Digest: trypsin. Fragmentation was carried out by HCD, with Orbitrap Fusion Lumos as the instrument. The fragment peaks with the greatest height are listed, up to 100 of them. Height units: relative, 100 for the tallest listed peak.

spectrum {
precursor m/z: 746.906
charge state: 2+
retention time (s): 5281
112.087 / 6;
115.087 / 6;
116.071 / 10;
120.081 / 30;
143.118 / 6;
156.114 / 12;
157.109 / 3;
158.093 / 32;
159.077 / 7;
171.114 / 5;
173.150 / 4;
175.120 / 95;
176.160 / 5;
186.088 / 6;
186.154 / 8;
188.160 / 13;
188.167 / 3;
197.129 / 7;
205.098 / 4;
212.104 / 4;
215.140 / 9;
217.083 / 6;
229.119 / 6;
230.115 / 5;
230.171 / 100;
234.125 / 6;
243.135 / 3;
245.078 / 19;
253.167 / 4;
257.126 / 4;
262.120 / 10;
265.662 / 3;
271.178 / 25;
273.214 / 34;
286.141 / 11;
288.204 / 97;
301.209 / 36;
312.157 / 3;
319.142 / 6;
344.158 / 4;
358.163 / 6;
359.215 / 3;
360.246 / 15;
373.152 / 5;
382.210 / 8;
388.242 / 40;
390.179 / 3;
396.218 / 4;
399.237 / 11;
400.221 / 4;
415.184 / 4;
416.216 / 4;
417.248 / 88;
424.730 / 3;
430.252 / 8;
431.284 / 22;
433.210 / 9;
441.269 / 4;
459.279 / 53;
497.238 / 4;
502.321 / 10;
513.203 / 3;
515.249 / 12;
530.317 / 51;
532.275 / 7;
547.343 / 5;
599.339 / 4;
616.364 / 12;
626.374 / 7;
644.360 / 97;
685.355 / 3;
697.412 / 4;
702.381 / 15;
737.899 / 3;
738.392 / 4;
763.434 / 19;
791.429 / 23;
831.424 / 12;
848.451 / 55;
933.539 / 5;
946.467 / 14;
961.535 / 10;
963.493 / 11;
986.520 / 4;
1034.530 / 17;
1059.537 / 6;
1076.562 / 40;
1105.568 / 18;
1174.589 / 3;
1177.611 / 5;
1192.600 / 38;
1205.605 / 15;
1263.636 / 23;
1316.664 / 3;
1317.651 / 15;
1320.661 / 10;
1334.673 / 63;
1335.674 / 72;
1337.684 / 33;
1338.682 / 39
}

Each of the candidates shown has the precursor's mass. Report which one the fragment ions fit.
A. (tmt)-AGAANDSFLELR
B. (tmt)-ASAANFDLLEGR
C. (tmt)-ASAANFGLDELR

Which one? C, (tmt)-ASAANFGLDELR. Matches (b and y ions) = 7 for A, 12 for B and 19 for C.

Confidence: 0.99
Annotation:
m/z 175.120: y1
m/z 288.204: y2
m/z 417.248: y3
m/z 532.275: y4
m/z 702.381: y6
m/z 963.493: y8
m/z 1034.530: y9
m/z 1105.568: y10
m/z 1192.600: y11
m/z 301.209: b1
m/z 388.242: b2
m/z 459.279: b3
m/z 530.317: b4
m/z 644.360: b5
m/z 791.429: b6
m/z 848.451: b7
m/z 961.535: b8
m/z 1076.562: b9
m/z 1205.605: b10
m/z 157.109: y1-18
m/z 158.093: y1-17
m/z 271.178: y2-17
m/z 399.237: y3-18
m/z 400.221: y3-17
m/z 515.249: y4-17
m/z 685.355: y6-17
m/z 946.467: y8-17
m/z 1174.589: y11-18
m/z 441.269: b3-18
m/z 831.424: b7-17
m/z 1059.537: b9-17
m/z 273.214: a1
m/z 360.246: a2
m/z 431.284: a3
m/z 502.321: a4
m/z 616.364: a5
m/z 763.434: a6
m/z 933.539: a8
m/z 1177.611: a10
m/z 737.899: parent-18^2
m/z 738.392: parent-17^2
m/z 143.118: GL-28 internal
m/z 159.077: SA internal
m/z 171.114: GL internal
m/z 186.088: AN internal
m/z 205.098: FG internal
m/z 212.104: SAA-18 internal
m/z 215.140: EL-28 internal
m/z 217.083: DE-28 internal
m/z 229.119: LD internal
m/z 230.115: SAA internal
m/z 234.125: NF-28 internal
m/z 243.135: EL internal
m/z 245.078: DE internal
m/z 257.126: AAN internal
m/z 262.120: NF internal
m/z 286.141: GLD internal
m/z 319.142: NFG internal
m/z 344.158: SAAN internal
m/z 358.163: LDE internal
m/z 390.179: ANFG internal
m/z 415.184: GLDE internal
m/z 433.210: FGLD internal
m/z 112.087: immonium R-17
m/z 120.081: immonium F
m/z 230.171: tag ion